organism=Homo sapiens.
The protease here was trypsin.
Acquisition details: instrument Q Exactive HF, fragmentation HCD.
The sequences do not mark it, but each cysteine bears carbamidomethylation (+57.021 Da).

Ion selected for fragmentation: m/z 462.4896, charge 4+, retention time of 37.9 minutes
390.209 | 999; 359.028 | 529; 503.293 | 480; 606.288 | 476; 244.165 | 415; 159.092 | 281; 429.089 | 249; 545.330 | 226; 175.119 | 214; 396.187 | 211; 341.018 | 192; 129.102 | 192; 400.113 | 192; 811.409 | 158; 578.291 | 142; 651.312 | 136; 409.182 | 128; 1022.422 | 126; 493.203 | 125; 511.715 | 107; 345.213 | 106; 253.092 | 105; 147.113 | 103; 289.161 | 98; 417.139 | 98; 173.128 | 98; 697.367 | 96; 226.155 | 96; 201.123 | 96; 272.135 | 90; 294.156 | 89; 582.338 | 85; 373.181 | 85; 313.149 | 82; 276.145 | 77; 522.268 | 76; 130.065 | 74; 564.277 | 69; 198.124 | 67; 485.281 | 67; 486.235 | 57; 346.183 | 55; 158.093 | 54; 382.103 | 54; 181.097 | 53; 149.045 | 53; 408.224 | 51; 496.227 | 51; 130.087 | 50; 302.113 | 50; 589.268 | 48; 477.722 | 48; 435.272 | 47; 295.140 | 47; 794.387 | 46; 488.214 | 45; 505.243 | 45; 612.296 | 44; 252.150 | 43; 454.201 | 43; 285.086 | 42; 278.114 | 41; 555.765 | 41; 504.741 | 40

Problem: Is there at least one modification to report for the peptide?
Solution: Nope.

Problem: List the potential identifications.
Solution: GVHDLEKDNFFSLTPK - firm

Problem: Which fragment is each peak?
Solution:
ion	m/z
b7²⁺	390.209
y2	244.165
y5	545.330
a2	129.102
b6	651.312
b4	409.182
y3	345.213
y1	147.113
y2-H2O	226.155
b3	294.156
b3-H2O	276.145
b5	522.268
b9-NH3²⁺	496.227
y1-NH3	130.087
internal KDNF	505.243
b9²⁺	504.741

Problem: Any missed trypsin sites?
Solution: Cleavage did not occur after K7; the total is 1.